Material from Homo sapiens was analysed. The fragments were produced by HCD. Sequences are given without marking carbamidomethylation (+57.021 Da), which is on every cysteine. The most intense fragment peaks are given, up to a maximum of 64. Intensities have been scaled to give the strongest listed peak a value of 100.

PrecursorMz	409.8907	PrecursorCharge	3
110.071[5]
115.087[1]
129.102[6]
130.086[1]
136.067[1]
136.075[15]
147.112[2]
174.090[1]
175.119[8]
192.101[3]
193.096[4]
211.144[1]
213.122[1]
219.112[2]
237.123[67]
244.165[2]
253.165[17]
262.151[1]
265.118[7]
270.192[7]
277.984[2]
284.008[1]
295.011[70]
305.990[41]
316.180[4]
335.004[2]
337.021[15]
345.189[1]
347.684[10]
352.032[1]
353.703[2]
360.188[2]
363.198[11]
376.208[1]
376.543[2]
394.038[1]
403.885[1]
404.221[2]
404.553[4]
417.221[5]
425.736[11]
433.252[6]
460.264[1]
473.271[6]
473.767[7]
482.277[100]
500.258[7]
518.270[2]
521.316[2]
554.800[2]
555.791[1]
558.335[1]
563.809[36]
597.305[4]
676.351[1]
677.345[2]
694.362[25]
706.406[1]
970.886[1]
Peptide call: TYLRPPHTSR
Reliability: 99%
Also possible: none
PTMs: none; Chemical formula: C54H86N18O15; Monoisotopic mass: 1226.6520 Da; Precursor mass error: -1.4 ppm; Intensity explained: 65%; Source protein: Lysophospholipid acyltransferase LPCAT4 (LPCAT4, Q643R3); Residues: 485-494; Measured neutral mass: 1226.650 Da; Residues the ladder does not order: none
Peak annotations:
110.071[5] (imm H)
115.087[1] (?)
129.102[6] (?)
130.086[1] (?)
136.067[1] (?)
136.075[15] (imm Y)
147.112[2] (?)
174.090[1] (?)
175.119[8] (y1)
192.101[3] (?)
193.096[4] (?)
211.144[1] (?)
213.122[1] (?)
219.112[2] (?)
237.123[67] (a2)
244.165[2] (?)
253.165[17] (?)
262.151[1] (y2)
265.118[7] (b2)
270.192[7] (internal LR)
277.984[2] (?)
284.008[1] (?)
295.011[70] (?)
305.990[41] (?)
316.180[4] (b5++)
335.004[2] (?)
337.021[15] (?)
345.189[1] (y3-H2O)
347.684[10] (y6++)
352.032[1] (?)
353.703[2] (?)
360.188[2] (b3-H2O)
363.198[11] (y3)
376.208[1] (y9+++)
376.543[2] (?)
394.038[1] (?)
403.885[1] (p-H2O+++)
404.221[2] (p-H2O+++ iso1)
404.553[4] (?)
417.221[5] (y7-NH3++)
425.736[11] (y7++)
433.252[6] (internal YLR)
460.264[1] (?)
473.271[6] (y8-H2O++)
473.767[7] (y8-NH3++)
482.277[100] (y8++)
500.258[7] (y4)
518.270[2] (b9-H2O++)
521.316[2] (?)
554.800[2] (y9-H2O++)
555.791[1] (?)
558.335[1] (?)
563.809[36] (y9++)
597.305[4] (y5)
676.351[1] (y6-H2O)
677.345[2] (?)
694.362[25] (y6)
706.406[1] (?)
970.886[1] (?)